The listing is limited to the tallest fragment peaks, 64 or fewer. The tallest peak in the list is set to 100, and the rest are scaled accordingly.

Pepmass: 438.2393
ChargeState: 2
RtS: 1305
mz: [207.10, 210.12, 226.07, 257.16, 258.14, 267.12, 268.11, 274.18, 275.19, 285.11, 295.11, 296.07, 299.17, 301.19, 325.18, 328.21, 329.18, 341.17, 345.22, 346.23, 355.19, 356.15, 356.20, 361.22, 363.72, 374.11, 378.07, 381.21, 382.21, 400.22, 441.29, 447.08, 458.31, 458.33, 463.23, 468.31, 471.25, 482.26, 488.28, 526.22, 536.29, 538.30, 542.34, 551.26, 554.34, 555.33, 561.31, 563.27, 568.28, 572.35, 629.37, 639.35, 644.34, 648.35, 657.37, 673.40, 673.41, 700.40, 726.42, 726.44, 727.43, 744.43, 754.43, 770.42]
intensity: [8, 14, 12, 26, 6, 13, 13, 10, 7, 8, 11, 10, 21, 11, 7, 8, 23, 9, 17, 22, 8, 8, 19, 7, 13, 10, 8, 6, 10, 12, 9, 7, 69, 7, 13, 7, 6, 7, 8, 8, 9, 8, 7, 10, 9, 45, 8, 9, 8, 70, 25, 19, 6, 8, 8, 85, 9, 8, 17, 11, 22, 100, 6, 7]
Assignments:
m/z 345.22: y3 +AVR
m/z 458.31: y4 +L
m/z 572.35: y5 +N
m/z 673.40: y6 +T
m/z 744.43: y7 +A
m/z 257.16: y2-NH3
m/z 555.33: y5-NH3
m/z 726.42: y7-H2O
m/z 299.17: internal NLA
m/z 329.18: internal TNL
m/z 400.22: internal ATNL
Candidate: MATNLAVR
Assignment confidence: 0.99
Mods: none
Chemical formula: C36H66N12O11S
Theoretical neutral mass: 874.4695 Da
Precursor error: -6.2 ppm
Stretches of unproven order: A6-R8

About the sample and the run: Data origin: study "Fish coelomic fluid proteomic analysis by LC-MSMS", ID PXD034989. Enzymatic digestion was performed using trypsin. Data were collected on timsTOF Pro.